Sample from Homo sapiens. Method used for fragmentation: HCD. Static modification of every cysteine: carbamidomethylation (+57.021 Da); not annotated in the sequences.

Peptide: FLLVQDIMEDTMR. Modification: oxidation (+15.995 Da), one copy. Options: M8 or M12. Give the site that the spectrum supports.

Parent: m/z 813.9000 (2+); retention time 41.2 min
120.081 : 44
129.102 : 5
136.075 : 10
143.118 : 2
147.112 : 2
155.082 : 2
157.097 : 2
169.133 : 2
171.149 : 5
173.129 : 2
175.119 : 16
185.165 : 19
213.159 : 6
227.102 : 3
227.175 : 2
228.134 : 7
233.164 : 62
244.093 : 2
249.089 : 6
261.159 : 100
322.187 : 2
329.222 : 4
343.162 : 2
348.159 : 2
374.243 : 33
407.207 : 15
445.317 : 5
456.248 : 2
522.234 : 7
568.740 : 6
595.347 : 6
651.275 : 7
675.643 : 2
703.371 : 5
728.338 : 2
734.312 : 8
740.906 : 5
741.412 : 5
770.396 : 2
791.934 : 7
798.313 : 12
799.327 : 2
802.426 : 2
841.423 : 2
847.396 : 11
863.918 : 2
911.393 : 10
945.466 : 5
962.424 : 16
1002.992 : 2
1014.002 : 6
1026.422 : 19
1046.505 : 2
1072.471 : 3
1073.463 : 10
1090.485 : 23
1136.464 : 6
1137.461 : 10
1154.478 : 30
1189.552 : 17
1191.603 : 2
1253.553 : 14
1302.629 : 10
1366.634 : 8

Position of the modification: M8. Written out: FLLVQDIM[Oxidation]EDTMR. The evidence from y3 at 407.207, y4 at 522.234 and y5 at 651.275 fits M8 and not M12.

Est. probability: 99%
Peak identities: {"175.119": "y1", "407.207": "y3", "522.234": "y4", "651.275": "y5", "798.313": "y6", "911.393": "y7", "1026.422": "y8", "1154.478": "y9", "1253.553": "y10", "1366.634": "y11", "261.159": "b2", "374.243": "b3", "734.312": "y6-CH4SO", "847.396": "y7-CH4SO", "962.424": "y8-CH4SO", "1090.485": "y9-CH4SO", "1136.464": "y9-H2O", "1137.461": "y9-NH3", "568.740": "y9-H2O++", "1189.552": "y10-CH4SO", "1302.629": "y11-CH4SO", "233.164": "a2", "185.165": "int(LV-CO)", "213.159": "int(LV)", "227.175": "int(LL)", "228.134": "int(VQ)", "244.093": "int(QD)", "343.162": "int(VQD)", "456.248": "int(LVQD)", "120.081": "immonium F"}